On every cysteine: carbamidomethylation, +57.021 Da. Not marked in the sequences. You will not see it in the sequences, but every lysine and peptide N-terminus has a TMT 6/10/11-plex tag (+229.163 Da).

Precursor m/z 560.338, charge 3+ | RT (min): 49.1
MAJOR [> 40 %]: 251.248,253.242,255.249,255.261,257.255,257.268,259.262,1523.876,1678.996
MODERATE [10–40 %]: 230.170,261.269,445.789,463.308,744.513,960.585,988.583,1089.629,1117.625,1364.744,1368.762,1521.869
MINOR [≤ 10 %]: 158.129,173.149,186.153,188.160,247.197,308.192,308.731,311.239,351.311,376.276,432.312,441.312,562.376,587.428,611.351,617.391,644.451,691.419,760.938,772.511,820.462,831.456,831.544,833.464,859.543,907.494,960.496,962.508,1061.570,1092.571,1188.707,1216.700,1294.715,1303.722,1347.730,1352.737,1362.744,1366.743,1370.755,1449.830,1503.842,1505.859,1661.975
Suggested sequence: KGQSEEVSK
Assignment confidence: 0.99
Theoretical neutral mass: 1677.9870 Da
Intensity explained: 29%
Backbone bonds with an ion: 8 of 8
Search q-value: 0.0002
Interpreted peaks: y1 (376.276), y2 (463.308), y3 (562.376), y4 (691.419), y5 (820.462), y6 (907.494), y8 (1092.571), b1 (587.428), b2 (644.451), b3 (772.511), b4 (859.543), b5 (988.583), b6 (1117.625), b7 (1216.700), b8 (1303.722), a3 (744.513), a4 (831.544), a5 (960.585), a6 (1089.629), a7 (1188.707), prec (1678.996), intact tag (230.170)

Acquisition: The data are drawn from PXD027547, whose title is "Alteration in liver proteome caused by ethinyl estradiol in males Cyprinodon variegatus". In terms of species, the sample is from Cyprinodon variegatus. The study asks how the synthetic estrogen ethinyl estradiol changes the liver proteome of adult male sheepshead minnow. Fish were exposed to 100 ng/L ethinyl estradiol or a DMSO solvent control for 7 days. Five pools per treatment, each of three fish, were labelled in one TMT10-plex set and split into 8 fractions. Digestion enzyme: trypsin. Instrument | LTQ Orbitrap Elite.